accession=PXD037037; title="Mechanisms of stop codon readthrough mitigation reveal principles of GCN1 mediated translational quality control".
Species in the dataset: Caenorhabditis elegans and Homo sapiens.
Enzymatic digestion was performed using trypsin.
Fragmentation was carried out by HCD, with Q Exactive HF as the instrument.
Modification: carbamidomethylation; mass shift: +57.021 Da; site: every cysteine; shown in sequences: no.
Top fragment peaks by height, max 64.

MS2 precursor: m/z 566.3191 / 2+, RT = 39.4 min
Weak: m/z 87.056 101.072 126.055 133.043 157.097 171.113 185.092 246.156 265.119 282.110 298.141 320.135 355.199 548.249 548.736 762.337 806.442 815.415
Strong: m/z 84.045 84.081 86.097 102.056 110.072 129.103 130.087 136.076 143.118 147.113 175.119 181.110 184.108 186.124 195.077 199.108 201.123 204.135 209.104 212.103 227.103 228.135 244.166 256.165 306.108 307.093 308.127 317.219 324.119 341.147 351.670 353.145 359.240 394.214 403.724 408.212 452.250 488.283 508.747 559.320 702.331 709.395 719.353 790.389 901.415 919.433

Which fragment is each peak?
84.045 -> immonium E-H2O, 84.081 -> immonium K-NH3, 86.097 -> immonium L/I, 87.056 -> immonium N, 102.056 -> immonium E, 110.072 -> immonium H, 129.103 -> y1-H2O, 130.087 -> y1-NH3, 147.113 -> y1, 181.110 -> a2, 186.124 -> y2-H2O, 204.135 -> y2, 209.104 -> b2, 317.219 -> y3, 320.135 -> b3-H2O, 351.670 -> b6++, 408.212 -> b7++, 702.331 -> b6, 815.415 -> b7

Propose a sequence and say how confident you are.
{"HAEHINLLGK": "confident"}

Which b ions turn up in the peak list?
b2, b6 and b7.

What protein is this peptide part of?
Sphingosine-1-phosphate lyase (spl-1, Q9Y194, Caenorhabditis elegans), residues 148 to 157.

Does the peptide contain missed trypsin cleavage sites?
It has none.

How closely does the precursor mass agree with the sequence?
The computed m/z is 566.3171; the error is therefore +3.5 ppm.